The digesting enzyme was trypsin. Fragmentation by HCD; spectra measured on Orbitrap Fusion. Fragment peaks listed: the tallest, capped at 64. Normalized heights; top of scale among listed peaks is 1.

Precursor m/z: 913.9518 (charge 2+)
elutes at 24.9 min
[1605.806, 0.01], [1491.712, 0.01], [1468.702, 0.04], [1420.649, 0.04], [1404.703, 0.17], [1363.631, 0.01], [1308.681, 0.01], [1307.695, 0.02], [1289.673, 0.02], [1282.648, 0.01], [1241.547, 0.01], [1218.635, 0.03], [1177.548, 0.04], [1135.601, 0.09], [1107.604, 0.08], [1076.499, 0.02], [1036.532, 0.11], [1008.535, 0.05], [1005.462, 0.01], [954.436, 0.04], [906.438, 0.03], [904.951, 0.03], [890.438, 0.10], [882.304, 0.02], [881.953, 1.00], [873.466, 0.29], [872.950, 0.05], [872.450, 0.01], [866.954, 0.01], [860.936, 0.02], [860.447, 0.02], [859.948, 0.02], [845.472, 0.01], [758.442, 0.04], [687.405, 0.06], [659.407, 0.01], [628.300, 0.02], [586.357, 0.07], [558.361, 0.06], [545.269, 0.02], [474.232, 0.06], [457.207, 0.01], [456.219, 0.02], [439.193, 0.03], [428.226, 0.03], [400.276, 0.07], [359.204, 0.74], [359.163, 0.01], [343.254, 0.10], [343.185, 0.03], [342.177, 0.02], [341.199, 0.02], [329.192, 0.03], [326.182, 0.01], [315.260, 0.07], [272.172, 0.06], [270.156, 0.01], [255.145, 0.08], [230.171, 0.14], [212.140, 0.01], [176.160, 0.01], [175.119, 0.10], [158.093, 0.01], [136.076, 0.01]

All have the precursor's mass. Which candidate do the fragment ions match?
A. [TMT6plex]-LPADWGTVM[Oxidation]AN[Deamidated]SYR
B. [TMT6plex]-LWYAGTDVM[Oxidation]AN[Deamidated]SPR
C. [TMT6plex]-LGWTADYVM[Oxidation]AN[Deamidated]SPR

[TMT6plex]-LGWTADYVM[Oxidation]AN[Deamidated]SPR, choice C. b and y ions matched in the spectrum: 2 for A, 10 for B and 16 for C.

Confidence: high
Peak labels:
136.076: immonium Y
158.093: y1-NH3
175.119: y1
230.171: whole tag
255.145: y2-NH3
272.172: y2
315.260: a1
342.177: y3-NH3
343.254: b1
359.204: y3
400.276: b2
456.219: y4-H2O
457.207: y4-NH3
474.232: y4
545.269: y5
558.361: a3
586.357: b3
659.407: a4
687.405: b4
758.442: b5
845.472: a6
873.466: b6
881.953: precursor-CH4SO++
890.438: y8-CH4SO
904.951: precursor-H2O++
954.436: y8
1005.462: y9-CH4SO
1008.535: a7
1036.532: b7
1076.499: y10-CH4SO
1107.604: a8
1135.601: b8
1177.548: y11-CH4SO
1218.635: b9-CH4SO
1241.547: y11
1289.673: b10-CH4SO
1363.631: y12-CH4SO
1404.703: b11-CH4SO
1420.649: y13-CH4SO
1468.702: b11